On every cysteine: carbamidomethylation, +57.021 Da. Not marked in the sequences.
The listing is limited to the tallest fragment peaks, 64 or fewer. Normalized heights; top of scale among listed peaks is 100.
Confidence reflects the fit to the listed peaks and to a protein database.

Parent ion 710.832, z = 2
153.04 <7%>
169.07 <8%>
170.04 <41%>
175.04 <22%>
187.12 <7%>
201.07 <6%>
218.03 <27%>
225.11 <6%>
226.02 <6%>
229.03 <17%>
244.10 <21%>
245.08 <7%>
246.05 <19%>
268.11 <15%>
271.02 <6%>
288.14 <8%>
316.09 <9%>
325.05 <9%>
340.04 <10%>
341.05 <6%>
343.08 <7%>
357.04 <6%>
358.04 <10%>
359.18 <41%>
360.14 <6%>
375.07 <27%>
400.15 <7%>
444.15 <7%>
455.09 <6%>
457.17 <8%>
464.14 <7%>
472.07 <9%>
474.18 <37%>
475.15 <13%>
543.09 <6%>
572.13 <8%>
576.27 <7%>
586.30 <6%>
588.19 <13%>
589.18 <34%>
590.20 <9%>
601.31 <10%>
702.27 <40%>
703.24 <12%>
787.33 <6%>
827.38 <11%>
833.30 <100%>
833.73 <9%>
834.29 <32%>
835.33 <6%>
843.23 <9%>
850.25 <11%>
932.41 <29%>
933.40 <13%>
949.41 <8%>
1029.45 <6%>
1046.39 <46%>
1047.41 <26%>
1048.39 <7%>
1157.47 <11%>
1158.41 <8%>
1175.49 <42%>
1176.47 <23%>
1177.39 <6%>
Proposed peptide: NMENVMIDDAIR
P(correct): 99%
Formula: C57H97N17O21S2 | Theoretical neutral mass: 1419.6486 Da | Matched intensity: 67% | Precursor neutral mass: 1419.649 Da
Peaks accounted for: 175.04 [y1], 218.03 [a2], 229.03 [b2-NH3], 246.05 [b2], 271.02 [y2-NH3], 288.14 [y2], 357.04 [b3-H2O], 358.04 [b3-NH3], 359.18 [y3], 360.14 [y3 13C], 375.07 [b3], 457.17 [y4-NH3], 472.07 [b4-NH3], 474.18 [y4], 475.15 [y4 13C], 572.13 [y5-NH3], 588.19 [b5], 589.18 [y5], 590.20 [y5 13C], 702.27 [y6], 703.24 [y6 13C], 833.30 [y7], 932.41 [y8], 933.40 [y8 13C], 1029.45 [y9-NH3], 1046.39 [y9], 1047.41 [y9 13C], 1157.47 [y10-H2O], 1158.41 [y10-H2O 13C], 1175.49 [y10], 1176.47 [y10 13C]

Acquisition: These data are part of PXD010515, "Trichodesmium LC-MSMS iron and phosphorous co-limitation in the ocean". The biological source of the sample is Trichodesmium erythraeum IMS101. Sample conditions: strain: IMS101. Proteins were digested with trypsin. The spectra were recorded on Orbitrap Fusion. Fragment tolerance: 0.5 m/z.